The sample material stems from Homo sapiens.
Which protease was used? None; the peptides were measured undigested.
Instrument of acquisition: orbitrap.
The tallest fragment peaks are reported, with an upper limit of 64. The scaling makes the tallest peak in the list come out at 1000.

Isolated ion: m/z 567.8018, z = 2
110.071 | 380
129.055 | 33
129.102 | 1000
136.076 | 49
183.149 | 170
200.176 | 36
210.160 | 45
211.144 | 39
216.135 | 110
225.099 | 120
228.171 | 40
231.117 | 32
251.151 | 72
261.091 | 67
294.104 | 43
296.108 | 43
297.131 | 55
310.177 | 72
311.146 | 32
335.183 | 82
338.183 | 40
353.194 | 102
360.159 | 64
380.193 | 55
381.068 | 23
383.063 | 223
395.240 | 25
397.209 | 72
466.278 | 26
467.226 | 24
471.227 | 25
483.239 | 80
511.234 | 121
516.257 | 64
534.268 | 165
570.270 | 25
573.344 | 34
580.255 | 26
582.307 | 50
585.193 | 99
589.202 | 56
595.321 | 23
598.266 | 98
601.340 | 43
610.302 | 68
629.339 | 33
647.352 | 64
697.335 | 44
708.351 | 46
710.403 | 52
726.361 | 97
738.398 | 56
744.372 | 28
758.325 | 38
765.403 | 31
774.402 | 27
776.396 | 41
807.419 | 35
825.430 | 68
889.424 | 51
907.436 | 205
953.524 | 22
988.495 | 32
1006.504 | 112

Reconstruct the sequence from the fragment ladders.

The precursor, m/z 567.8018 with charge state 2+, has neutral mass 1133.589 Da.

y ladder, starting at 19.018 for water plus a proton, read from the C-terminus:
y2 310.177: +291.159 = a gap (could be K + Y, in either order)
y3 397.209: +87.032 = S
y4 534.268: +137.059 = H
y5 647.352: +113.084 = L/I
y6 776.396: +129.044 = E
y7 907.436: +131.040 = M
y8 1006.504: +99.068 = V
Going from the last y ion to the whole peptide (MH+): 128.09 = K

b series read N-terminus first; origin at a proton (1.007):
b2 228.171: +227.164 = a gap (could be K + V, in either order)
b? 601.340: +373.169 = a gap (residues unknown)
b? 738.398: +137.058 = H
b? 825.430: +87.032 = S
b? 953.524: +128.094 = K
Delta mass, final b ion to full peptide (MH+ minus water): 163.06 = Y

Matched peptide: KVMEIHSKY. Calculated mass: 1133.590 Da. The ladders do not distinguish L from I.

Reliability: 99%
Fragment matches:
110.071  immonium H
136.076  immonium Y
200.176  a2
210.160  b2-H2O
211.144  b2-NH3
228.171  b2
310.177  y2
335.183  internal HSK-H2O
338.183  internal IHS
353.194  internal HSK
360.159  internal VME
380.193  internal EIH
397.209  y3
466.278  internal IHSK
467.226  internal EIHS
471.227  b4-NH3
511.234  internal MEIH
516.257  y4-H2O
534.268  y4
573.344  a5
601.340  b5
629.339  y5-H2O
647.352  y5
710.403  a6
738.398  b6
776.396  y6
807.419  b7-H2O
825.430  b7
889.424  y7-H2O
907.436  y7
953.524  b8
988.495  y8-H2O
1006.504  y8